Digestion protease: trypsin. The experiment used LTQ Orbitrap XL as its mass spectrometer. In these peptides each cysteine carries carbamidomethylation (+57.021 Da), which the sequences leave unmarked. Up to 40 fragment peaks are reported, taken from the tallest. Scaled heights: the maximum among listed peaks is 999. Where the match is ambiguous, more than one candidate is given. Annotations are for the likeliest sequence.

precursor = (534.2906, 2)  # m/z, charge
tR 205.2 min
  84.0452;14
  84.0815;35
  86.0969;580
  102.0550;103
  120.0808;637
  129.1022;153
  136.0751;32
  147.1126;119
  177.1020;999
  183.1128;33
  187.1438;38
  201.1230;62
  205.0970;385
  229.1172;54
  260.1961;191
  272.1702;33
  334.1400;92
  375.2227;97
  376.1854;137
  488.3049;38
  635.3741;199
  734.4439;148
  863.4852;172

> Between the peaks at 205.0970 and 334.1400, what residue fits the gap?
The residue mass of glutamate (E) is 129.0426, which matches the gap of 129.0430.

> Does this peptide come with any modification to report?
No, there is none to report.

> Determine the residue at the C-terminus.
Lysine, i.e. K.

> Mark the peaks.
147.1126 → y1+ +K
260.1961 → y2+ +L
375.2227 → y3+ +D
488.3049 → y4+ +L
635.3741 → y5+ +F
734.4439 → y6+ +V
863.4852 → y7+ +E
205.0970 → b2+ +GF
334.1400 → b3+ +E
129.1022 → y1-H2O+
177.1020 → a2+
201.1230 → internal-EV-CO
229.1172 → internal-EV
376.1854 → internal-FEV
84.0452 → immonium E-H2O
84.0815 → immonium K-NH3
86.0969 → immonium L/I
102.0550 → immonium E
120.0808 → immonium F

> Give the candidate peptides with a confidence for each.
GFEVFLDLK
Match confidence: confident
Other contenders: n/a

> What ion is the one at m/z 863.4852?
The peak at m/z 863.4852 is assigned to y7+, which represents the last 7 residues (EVFLDLK), charge 1+.

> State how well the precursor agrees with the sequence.
That is an error of -3.0 ppm, since the calculated m/z is 534.2922.